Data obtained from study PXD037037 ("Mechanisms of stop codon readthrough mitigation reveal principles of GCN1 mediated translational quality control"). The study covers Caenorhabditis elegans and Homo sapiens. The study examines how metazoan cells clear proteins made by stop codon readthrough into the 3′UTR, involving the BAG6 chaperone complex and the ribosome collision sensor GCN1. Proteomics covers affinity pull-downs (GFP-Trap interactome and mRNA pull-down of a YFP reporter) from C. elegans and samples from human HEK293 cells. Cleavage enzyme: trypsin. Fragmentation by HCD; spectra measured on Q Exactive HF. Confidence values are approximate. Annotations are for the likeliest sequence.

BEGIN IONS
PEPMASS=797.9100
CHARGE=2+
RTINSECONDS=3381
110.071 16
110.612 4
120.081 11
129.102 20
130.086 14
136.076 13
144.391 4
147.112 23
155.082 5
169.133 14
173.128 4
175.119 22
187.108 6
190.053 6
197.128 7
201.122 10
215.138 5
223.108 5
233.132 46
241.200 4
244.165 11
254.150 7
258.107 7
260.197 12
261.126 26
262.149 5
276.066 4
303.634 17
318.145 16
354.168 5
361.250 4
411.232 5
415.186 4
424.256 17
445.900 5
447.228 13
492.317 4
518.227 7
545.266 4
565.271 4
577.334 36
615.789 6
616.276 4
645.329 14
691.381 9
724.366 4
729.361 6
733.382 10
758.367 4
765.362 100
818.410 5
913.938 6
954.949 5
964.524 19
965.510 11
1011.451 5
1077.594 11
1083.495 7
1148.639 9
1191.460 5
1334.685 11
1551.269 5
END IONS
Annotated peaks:
y1	147.112
y2	260.197
y5	577.334
y6	691.381
y8	964.524
y9	1077.594
y10	1148.639
y12	1334.685
b2	261.126
b3	318.145
b5	518.227
y1-H2O	129.102
y1-NH3	130.086
b2-CH4SO	197.128
b3-CH4SO	254.150
a2	233.132
internal-GEA	258.107
imm(Y)	136.076
Candidates, best first:
- M[Oxidation]LGEALSK[Carboxymethyl]NPGYIK - 75%
Neutral mass: 1593.805 Da